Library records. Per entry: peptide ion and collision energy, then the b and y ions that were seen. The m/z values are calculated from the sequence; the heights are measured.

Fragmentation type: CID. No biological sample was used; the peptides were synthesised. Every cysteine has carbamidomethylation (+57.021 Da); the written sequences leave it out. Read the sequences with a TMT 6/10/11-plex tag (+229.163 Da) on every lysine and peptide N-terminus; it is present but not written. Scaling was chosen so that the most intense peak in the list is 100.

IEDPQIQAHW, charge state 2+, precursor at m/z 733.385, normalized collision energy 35
(342.156 m/z, 16.0) <y_2>
(343.254 m/z, 10.0) <b_1>
(413.193 m/z, 5.0) <y_3>
(440.227 m/z, 1.0) <y_7^2>
(472.297 m/z, 14.0) <b_2>
(541.252 m/z, 5.0) <y_4>
(587.324 m/z, 100.0) <b_3>
(631.341 m/z, 85.0) <b_9^2>
(654.336 m/z, 4.0) <y_5>
(684.377 m/z, 2.0) <b_4>
(812.435 m/z, 19.0) <b_5>
(879.447 m/z, 59.0) <y_7>
(925.519 m/z, 17.0) <b_6>
(994.474 m/z, 4.0) <y_8>
(1053.578 m/z, 20.0) <b_7>
(1123.517 m/z, 2.0) <y_9>
(1124.615 m/z, 45.0) <b_8>

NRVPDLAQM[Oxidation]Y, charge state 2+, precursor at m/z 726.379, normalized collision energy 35
(329.117 m/z, 14.0) <y_2>
(344.213 m/z, 5.0) <b_1>
(406.235 m/z, 57.0) <b_5^2>
(457.175 m/z, 9.0) <y_3>
(462.777 m/z, 8.0) <b_6^2>
(498.295 m/z, 8.0) <b_7^2>
(500.314 m/z, 20.0) <b_2>
(528.212 m/z, 6.0) <y_4>
(562.325 m/z, 93.0) <b_8^2>
(599.383 m/z, 31.0) <b_3>
(635.842 m/z, 100.0) <b_9^2>
(641.296 m/z, 31.0) <y_5>
(696.435 m/z, 9.0) <b_4>
(811.462 m/z, 98.0) <b_5>
(853.376 m/z, 24.0) <y_7>
(924.546 m/z, 20.0) <b_6>
(952.444 m/z, 4.0) <y_8>
(995.584 m/z, 30.0) <b_7>
(1108.546 m/z, 4.0) <y_9>
(1123.642 m/z, 28.0) <b_8>

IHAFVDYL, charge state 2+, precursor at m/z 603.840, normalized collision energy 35
(295.165 m/z, 5.0) <y_2>
(343.254 m/z, 1.0) <b_1>
(349.713 m/z, 8.0) <b_4^2>
(399.247 m/z, 6.0) <b_5^2>
(410.192 m/z, 2.0) <y_3>
(456.761 m/z, 100.0) <b_6^2>
(480.313 m/z, 4.0) <b_2>
(509.261 m/z, 2.0) <y_4>
(538.292 m/z, 35.0) <b_7^2>
(551.350 m/z, 6.0) <b_3>
(656.329 m/z, 1.0) <y_5>
(698.419 m/z, 9.0) <b_4>
(797.487 m/z, 13.0) <b_5>
(864.425 m/z, 1.0) <y_7>
(912.514 m/z, 14.0) <b_6>

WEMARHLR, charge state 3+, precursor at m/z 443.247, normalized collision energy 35
(175.119 m/z, 44.1) <y_1>
(213.135 m/z, 10.2) <y_3^2>
(288.203 m/z, 13.6) <y_2>
(291.185 m/z, 5.1) <y_4^2>
(326.704 m/z, 5.1) <y_5^2>
(392.224 m/z, 100.0) <y_6^2>
(416.250 m/z, 15.3) <b_1>
(425.262 m/z, 52.5) <y_3>
(452.239 m/z, 23.7) <b_5^2>
(456.745 m/z, 8.5) <y_7^2>
(520.768 m/z, 39.0) <b_6^2>
(545.292 m/z, 81.3) <b_2>
(577.311 m/z, 94.9) <b_7^2>
(581.363 m/z, 1.7) <y_4>
(676.333 m/z, 16.9) <b_3>
(747.370 m/z, 10.2) <b_4>
(903.471 m/z, 5.1) <b_5>
(1040.530 m/z, 1.7) <b_6>

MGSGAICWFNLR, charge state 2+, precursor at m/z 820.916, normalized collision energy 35
(288.203 m/z, 4.0) <y_2>
(361.211 m/z, 31.0) <b_1>
(402.246 m/z, 6.0) <y_3>
(418.232 m/z, 18.0) <b_2>
(448.216 m/z, 5.0) <y_6^2>
(504.758 m/z, 2.0) <y_7^2>
(505.264 m/z, 25.0) <b_3>
(540.276 m/z, 2.0) <y_8^2>
(549.314 m/z, 17.0) <y_4>
(562.286 m/z, 37.0) <b_4>
(568.787 m/z, 5.0) <y_9^2>
(612.303 m/z, 3.0) <y_10^2>
(633.323 m/z, 71.0) <b_5>
(640.814 m/z, 6.0) <y_11^2>
(735.394 m/z, 100.0) <y_5>
(746.407 m/z, 77.0) <b_6>
(895.424 m/z, 44.0) <y_6>
(906.438 m/z, 67.0) <b_7>
(1008.508 m/z, 31.0) <y_7>
(1079.546 m/z, 18.0) <y_8>
(1092.517 m/z, 35.0) <b_8>
(1136.567 m/z, 34.0) <y_9>
(1223.599 m/z, 20.0) <y_10>
(1239.585 m/z, 20.0) <b_9>
(1280.620 m/z, 83.0) <y_11>
(1353.628 m/z, 24.0) <b_10>
(1466.712 m/z, 23.0) <b_11>

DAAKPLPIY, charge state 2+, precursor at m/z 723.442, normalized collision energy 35
(345.197 m/z, 11.0) <b_1>
(392.218 m/z, 12.0) <y_3>
(416.234 m/z, 5.0) <b_2>
(422.768 m/z, 22.0) <b_4^2>
(471.295 m/z, 7.0) <b_5^2>
(487.271 m/z, 7.0) <b_3>
(505.302 m/z, 2.0) <y_4>
(527.837 m/z, 56.0) <b_6^2>
(576.363 m/z, 8.0) <b_7^2>
(602.355 m/z, 6.0) <y_5>
(632.905 m/z, 100.0) <b_8^2>
(844.529 m/z, 23.0) <b_4>
(941.582 m/z, 2.0) <b_5>
(959.613 m/z, 4.0) <y_6>
(1030.650 m/z, 3.0) <y_7>
(1054.666 m/z, 23.0) <b_6>
(1101.687 m/z, 9.0) <y_8>

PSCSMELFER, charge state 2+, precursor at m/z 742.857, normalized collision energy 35
(304.162 m/z, 3.0) <y_2>
(327.223 m/z, 1.0) <b_1>
(414.255 m/z, 8.0) <b_2>
(451.230 m/z, 6.0) <y_3>
(564.314 m/z, 70.0) <y_4>
(574.286 m/z, 10.0) <b_3>
(661.318 m/z, 15.0) <b_4>
(693.357 m/z, 5.0) <y_5>
(792.358 m/z, 19.0) <b_5>
(824.397 m/z, 7.0) <y_6>
(911.429 m/z, 13.0) <y_7>
(921.401 m/z, 100.0) <b_6>
(1034.485 m/z, 55.0) <b_7>
(1071.460 m/z, 13.0) <y_8>
(1158.492 m/z, 11.0) <y_9>
(1181.553 m/z, 25.0) <b_8>
(1310.596 m/z, 51.0) <b_9>

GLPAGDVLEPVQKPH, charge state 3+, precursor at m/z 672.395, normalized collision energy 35
(253.130 m/z, 10.0) <y_2>
(287.192 m/z, 1.0) <b_1>
(369.727 m/z, 2.0) <y_4^2>
(400.276 m/z, 7.0) <b_2>
(419.261 m/z, 1.0) <y_5^2>
(467.787 m/z, 24.0) <y_6^2>
(532.309 m/z, 3.0) <y_7^2>
(568.366 m/z, 3.0) <b_4>
(588.851 m/z, 5.0) <y_8^2>
(610.387 m/z, 6.0) <y_3>
(625.387 m/z, 3.0) <b_5>
(638.385 m/z, 9.0) <y_9^2>
(724.409 m/z, 1.0) <y_11^2>
(738.446 m/z, 6.0) <y_4>
(740.414 m/z, 32.0) <b_6>
(808.454 m/z, 3.0) <y_13^2>
(837.514 m/z, 4.0) <y_5>
(839.482 m/z, 27.0) <b_7>
(882.027 m/z, 100.0) <b_13^2>
(930.553 m/z, 9.0) <b_14^2>
(934.567 m/z, 37.0) <y_6>
(952.567 m/z, 10.0) <b_8>
(1063.610 m/z, 4.0) <y_7>
(1081.609 m/z, 26.0) <b_9>
(1176.694 m/z, 1.0) <y_8>
(1277.730 m/z, 1.0) <b_11>

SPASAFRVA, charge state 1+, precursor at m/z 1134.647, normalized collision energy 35
(317.202 m/z, 2.0) <b_1>
(485.292 m/z, 10.0) <b_3>
(492.293 m/z, 3.0) <y_4>
(563.330 m/z, 6.0) <y_5>
(572.324 m/z, 21.0) <b_4>
(643.361 m/z, 28.0) <b_5>
(650.362 m/z, 6.0) <y_6>
(721.399 m/z, 2.0) <y_7>
(790.430 m/z, 28.0) <b_6>
(818.452 m/z, 30.0) <y_8>
(946.531 m/z, 100.0) <b_7>
(1045.599 m/z, 62.0) <b_8>